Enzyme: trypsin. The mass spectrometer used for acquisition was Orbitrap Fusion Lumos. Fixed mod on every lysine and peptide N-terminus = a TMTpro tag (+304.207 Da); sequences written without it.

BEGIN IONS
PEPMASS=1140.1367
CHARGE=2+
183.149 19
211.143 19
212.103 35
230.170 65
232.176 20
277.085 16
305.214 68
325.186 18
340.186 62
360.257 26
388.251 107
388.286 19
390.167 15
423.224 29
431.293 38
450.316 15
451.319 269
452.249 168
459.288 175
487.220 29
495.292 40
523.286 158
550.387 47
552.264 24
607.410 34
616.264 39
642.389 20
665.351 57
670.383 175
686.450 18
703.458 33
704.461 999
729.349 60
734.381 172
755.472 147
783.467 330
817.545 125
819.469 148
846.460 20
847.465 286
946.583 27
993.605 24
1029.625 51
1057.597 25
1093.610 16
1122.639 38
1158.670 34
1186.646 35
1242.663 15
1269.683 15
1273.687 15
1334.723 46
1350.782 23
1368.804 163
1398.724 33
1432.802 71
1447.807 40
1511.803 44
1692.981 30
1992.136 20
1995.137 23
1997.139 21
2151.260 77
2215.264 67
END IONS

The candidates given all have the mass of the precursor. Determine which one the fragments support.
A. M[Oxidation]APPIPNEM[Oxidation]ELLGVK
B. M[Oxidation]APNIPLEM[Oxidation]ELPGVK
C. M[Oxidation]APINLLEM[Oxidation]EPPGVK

Answer: B

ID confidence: 99%
Assigned peaks: 183.149: internal IP-CO | 211.143: internal IP | 212.103: internal PN | 277.085: internal EM[Oxidation] | 305.214: tag ion | 325.186: internal PNI | 340.186: internal PLE | 390.167: internal LEM[Oxidation] | 451.319: y1 | 452.249: b1 | 459.288: b2-CH4SO | 487.220: internal PLEM[Oxidation] | 495.292: a2 | 523.286: b2 | 550.387: y2 | 607.410: y3 | 616.264: internal PLEM[Oxidation]E | 670.383: b4-CH4SO | 686.450: y4-H2O | 704.461: y4 | 729.349: internal PLEM[Oxidation]EL | 734.381: b4 | 783.467: b5-CH4SO | 817.545: y5 | 819.469: a5 | 847.465: b5 | 946.583: y6 | 993.605: b7-CH4SO | 1029.625: y7-CH4SO | 1057.597: b7 | 1122.639: b8-CH4SO | 1158.670: y8-CH4SO | 1186.646: b8 | 1269.683: b9-CH4SO | 1368.804: y10-CH4SO | 1398.724: b10-CH4SO | 1432.802: y10 | 1511.803: b11-CH4SO | 1692.981: y13-CH4SO